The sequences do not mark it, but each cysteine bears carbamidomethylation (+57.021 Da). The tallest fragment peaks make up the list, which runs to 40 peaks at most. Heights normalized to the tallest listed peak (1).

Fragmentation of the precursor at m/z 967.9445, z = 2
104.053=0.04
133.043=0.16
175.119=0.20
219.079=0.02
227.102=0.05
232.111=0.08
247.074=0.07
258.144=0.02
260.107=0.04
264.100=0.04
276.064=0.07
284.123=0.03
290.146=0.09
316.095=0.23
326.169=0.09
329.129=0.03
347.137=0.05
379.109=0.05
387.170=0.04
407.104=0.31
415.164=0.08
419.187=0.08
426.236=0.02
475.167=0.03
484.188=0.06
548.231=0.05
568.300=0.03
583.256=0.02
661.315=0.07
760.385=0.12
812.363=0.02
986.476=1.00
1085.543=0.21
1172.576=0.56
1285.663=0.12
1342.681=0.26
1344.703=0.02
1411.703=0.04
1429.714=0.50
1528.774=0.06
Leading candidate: MDCVSGLSVPEVLEEDR
Chance of being right: 99%
Lower-ranked matches: nothing close
PTMs: only the fixed ones
Chemical formula: C79H131N21O31S2
Theoretical neutral mass: 1933.8761 Da
Precursor error: -0.9 ppm
Share of listed intensity explained: 88%
Order not shown by the fragments: M1-D2, P10-E11
Fragment assignments:
104.053 → imm M
133.043 → imm C(cam)
175.119 → y1+
219.079 → a2+
227.102 → int(PE)
232.111 → int(CV-CO)
247.074 → b2+
258.144 → int(SGL)
260.107 → int(CV)
276.064 → int(DC)
290.146 → y2+
326.169 → int(VPE)
329.129 → int(CVS-H2O)
347.137 → int(CVS)
379.109 → a3+
407.104 → b3+
419.187 → y3+
548.231 → y4+
568.300 → int(PEVLE)
661.315 → y5+
760.385 → y6+
986.476 → y8+
1085.543 → y9+
1172.576 → y10+
1285.663 → y11+
1342.681 → y12+
1411.703 → y13-H2O+
1429.714 → y13+
1528.774 → y14+

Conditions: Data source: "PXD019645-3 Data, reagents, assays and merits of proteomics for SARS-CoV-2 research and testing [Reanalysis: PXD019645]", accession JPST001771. Proteins were cut into peptides with trypsin. Instrument for these spectra: Orbitrap Fusion Lumos.